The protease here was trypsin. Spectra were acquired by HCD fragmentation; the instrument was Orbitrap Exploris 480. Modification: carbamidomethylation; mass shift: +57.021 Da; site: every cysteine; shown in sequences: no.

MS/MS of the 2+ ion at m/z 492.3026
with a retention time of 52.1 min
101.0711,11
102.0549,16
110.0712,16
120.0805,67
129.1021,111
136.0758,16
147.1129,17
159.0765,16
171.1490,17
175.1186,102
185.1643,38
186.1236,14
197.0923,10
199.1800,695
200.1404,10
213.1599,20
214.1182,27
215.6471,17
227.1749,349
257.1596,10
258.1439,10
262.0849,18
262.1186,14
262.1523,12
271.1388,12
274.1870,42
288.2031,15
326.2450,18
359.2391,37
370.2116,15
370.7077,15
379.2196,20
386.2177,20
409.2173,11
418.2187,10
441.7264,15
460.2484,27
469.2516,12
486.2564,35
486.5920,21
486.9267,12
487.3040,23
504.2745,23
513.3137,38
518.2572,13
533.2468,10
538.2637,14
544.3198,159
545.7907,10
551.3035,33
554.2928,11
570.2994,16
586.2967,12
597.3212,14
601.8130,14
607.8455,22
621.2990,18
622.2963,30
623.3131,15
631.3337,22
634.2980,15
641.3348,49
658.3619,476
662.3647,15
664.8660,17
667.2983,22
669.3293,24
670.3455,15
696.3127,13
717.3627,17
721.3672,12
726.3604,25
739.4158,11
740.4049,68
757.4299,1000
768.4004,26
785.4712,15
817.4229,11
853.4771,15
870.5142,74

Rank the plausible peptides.
LIVNGQAIR
Chance of being right: 0.99

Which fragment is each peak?
y7 (757.4299); a2 (199.1800); y6 (658.3619); b2 (227.1749); y5 (544.3198); y1 (175.1186); y8 (870.5142); y7-NH3 (740.4049); y6-NH3 (641.3348); internal-IV-CO (185.1643); y3 (359.2391); internal-VN (214.1182); y7^2 (379.2196); internal-IV (213.1599); b3 (326.2450); y7-NH3^2 (370.7077); y2 (288.2031); internal-VN-CO (186.1236); internal-VNG (271.1388); imm. Q (101.0711)

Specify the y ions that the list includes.
y1, y2, y3, y5, y6, y7 and y8.

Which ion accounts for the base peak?
The peak at m/z 757.4299 belongs to y7, i.e. the last 7 residues (VNGQAIR), charge 1+.